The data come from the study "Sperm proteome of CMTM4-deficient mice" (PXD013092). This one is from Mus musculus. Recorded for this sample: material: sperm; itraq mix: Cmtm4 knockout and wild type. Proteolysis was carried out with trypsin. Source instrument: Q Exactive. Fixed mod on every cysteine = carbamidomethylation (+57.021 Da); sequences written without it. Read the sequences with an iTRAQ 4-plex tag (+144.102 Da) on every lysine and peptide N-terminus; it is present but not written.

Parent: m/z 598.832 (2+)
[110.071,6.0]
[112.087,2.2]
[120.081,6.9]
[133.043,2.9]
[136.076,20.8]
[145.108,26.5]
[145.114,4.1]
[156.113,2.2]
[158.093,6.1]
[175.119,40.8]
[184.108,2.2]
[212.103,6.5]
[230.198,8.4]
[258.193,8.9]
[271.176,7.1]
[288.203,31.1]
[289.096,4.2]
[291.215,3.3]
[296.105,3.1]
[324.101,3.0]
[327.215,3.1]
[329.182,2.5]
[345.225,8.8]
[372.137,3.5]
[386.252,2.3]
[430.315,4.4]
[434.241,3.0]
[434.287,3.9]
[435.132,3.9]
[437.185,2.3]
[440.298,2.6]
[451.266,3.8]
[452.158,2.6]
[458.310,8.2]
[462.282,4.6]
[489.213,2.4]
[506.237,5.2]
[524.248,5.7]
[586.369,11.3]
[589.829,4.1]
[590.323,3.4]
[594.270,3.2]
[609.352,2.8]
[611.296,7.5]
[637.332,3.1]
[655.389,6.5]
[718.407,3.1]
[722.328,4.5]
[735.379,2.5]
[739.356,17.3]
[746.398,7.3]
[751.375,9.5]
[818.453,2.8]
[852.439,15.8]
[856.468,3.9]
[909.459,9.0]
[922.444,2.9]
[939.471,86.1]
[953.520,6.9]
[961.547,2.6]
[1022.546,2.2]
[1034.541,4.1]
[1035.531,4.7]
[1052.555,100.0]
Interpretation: LSIQCYLR - very strong, 99%
Formula: C50[13C]3H89N14[15N]O14S; Calculated mass: 1195.6505 Da; Matched intensity: 65%; Cleavages seen: 7 of 7; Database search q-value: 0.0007; Observed mass: 1195.649 Da; Residues whose order the peaks leave open: none
Peak annotations:
[110.071,6.0] (?)
[112.087,2.2] (immonium R-NH3)
[120.081,6.9] (?)
[133.043,2.9] (immonium C(cam))
[136.076,20.8] (immonium Y)
[145.108,26.5] (tag ion)
[145.114,4.1] (?)
[156.113,2.2] (?)
[158.093,6.1] (y1-NH3)
[175.119,40.8] (y1)
[184.108,2.2] (?)
[212.103,6.5] (?)
[230.198,8.4] (a1)
[258.193,8.9] (b1)
[271.176,7.1] (y2-NH3)
[288.203,31.1] (y2)
[289.096,4.2] (internal QC)
[291.215,3.3] (?)
[296.105,3.1] (internal CY-CO)
[324.101,3.0] (internal CY)
[327.215,3.1] (b2-H2O)
[329.182,2.5] (internal SIQ)
[345.225,8.8] (b2)
[372.137,3.5] (?)
[386.252,2.3] (?)
[430.315,4.4] (a3)
[434.241,3.0] (y3-NH3)
[434.287,3.9] (?)
[435.132,3.9] (?)
[437.185,2.3] (internal CYL)
[440.298,2.6] (b3-H2O)
[451.266,3.8] (y3)
[452.158,2.6] (internal QCY)
[458.310,8.2] (b3)
[462.282,4.6] (?)
[489.213,2.4] (internal SIQC)
[506.237,5.2] (?)
[524.248,5.7] (?)
[586.369,11.3] (b4)
[589.829,4.1] (precursor-H2O²⁺)
[590.323,3.4] (precursor-NH3²⁺)
[594.270,3.2] (y4-NH3)
[609.352,2.8] (?)
[611.296,7.5] (y4)
[637.332,3.1] (?)
[655.389,6.5] (?)
[718.407,3.1] (a5)
[722.328,4.5] (y5-NH3)
[735.379,2.5] (?)
[739.356,17.3] (y5)
[746.398,7.3] (b5)
[751.375,9.5] (?)
[818.453,2.8] (?)
[852.439,15.8] (y6)
[856.468,3.9] (?)
[909.459,9.0] (b6)
[922.444,2.9] (y7-NH3)
[939.471,86.1] (y7)
[953.520,6.9] (?)
[961.547,2.6] (?)
[1022.546,2.2] (b7)
[1034.541,4.1] (?)
[1035.531,4.7] (?)
[1052.555,100.0] (?)